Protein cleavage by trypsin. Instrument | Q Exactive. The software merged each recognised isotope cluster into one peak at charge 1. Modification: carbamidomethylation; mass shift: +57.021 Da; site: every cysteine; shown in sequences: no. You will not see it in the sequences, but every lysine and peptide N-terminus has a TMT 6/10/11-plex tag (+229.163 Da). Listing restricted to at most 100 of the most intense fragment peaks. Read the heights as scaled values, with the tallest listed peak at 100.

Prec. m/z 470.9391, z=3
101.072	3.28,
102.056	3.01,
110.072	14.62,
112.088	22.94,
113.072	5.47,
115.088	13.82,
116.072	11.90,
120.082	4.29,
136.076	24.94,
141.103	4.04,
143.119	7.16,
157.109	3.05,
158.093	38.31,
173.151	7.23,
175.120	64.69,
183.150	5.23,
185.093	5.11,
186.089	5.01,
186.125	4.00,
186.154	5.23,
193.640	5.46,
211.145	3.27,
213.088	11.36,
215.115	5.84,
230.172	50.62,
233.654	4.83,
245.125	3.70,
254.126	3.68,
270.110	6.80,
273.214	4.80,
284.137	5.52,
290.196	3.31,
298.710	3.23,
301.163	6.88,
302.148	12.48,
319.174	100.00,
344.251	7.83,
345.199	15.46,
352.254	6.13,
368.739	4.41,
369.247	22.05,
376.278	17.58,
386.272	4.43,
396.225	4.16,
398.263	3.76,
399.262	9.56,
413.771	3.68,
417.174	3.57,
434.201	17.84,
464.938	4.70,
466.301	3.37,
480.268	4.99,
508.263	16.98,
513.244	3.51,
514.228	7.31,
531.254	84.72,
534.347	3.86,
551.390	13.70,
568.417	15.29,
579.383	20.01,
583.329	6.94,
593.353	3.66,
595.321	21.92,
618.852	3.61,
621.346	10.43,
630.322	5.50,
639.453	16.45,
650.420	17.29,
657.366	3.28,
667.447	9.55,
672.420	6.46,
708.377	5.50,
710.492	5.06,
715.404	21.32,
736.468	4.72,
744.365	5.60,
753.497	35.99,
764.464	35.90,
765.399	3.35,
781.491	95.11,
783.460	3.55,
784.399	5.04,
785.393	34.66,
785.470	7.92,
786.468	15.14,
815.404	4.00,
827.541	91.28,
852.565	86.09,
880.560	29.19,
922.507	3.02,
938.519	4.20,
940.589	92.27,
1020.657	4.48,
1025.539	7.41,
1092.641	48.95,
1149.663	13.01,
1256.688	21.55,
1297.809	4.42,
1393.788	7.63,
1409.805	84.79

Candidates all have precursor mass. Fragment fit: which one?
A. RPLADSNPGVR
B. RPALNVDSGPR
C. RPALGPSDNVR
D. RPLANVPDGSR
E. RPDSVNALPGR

Final answer: D, RPLANVPDGSR. The b and y ion matches total 9 for A, 11 for B, 7 for C, 17 for D and 5 for E.

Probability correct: 99%
Annotation: 112.088 [imm. R-NH3] | 157.109 [y(1)-H2O] | 158.093 [y(1)-NH3] | 175.120 [y(1)] | 183.150 [internal PL-CO] | 185.093 [internal PD-CO] | 186.089 [internal AN] | 193.640 [b(1)^2] | 211.145 [internal PL] | 213.088 [internal PD] | 230.172 [intact tag] | 233.654 [b(2)-NH3^2] | 245.125 [y(2)-NH3] | 270.110 [internal PDG] | 290.196 [b(3)-NH3^2] | 298.710 [b(3)^2] | 301.163 [y(3)-H2O] | 302.148 [y(3)-NH3] | 319.174 [y(3)] | 386.272 [b(1)] | 396.225 [internal PLAN] | 417.174 [y(4)-NH3] | 434.201 [y(4)] | 464.938 [p-H2O^3] | 466.301 [b(2)-NH3] | 513.244 [y(5)-H2O] | 514.228 [y(5)-NH3] | 531.254 [y(5)] | 568.417 [a(3)] | 579.383 [b(3)-NH3] | 618.852 [b(10)^2] | 630.322 [y(6)] | 639.453 [a(4)] | 650.420 [b(4)-NH3] | 667.447 [b(4)] | 744.365 [y(7)] | 753.497 [a(5)] | 764.464 [b(5)-NH3] | 781.491 [b(5)] | 815.404 [y(8)] | 852.565 [a(6)] | 880.560 [b(6)] | 1025.539 [y(10)] | 1092.641 [b(8)] | 1149.663 [b(9)]